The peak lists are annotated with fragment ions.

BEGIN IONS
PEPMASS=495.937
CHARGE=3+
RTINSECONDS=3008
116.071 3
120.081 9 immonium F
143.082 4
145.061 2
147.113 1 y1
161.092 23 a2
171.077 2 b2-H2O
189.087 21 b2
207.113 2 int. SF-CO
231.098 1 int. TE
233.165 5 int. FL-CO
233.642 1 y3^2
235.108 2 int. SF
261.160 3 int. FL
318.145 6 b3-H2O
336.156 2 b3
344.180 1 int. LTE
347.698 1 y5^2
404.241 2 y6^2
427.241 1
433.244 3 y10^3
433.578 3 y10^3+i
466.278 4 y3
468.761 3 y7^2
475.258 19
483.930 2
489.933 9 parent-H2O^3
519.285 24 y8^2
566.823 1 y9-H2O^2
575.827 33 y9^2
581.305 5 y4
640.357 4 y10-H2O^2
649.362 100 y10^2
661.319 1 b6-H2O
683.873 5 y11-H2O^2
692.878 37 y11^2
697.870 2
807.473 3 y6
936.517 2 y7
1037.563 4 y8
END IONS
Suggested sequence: TSFLTELIDRYK - 99%
Modified residues: none
Formula: C68H108N16O21
Share of listed intensity explained: 91%
Backbone bonds with an ion: 10 of 11
Measured neutral mass: 1484.789 Da

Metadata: Sample conditions: run type: standard. Fragmentation used: HCD. The peptides are synthetic standards.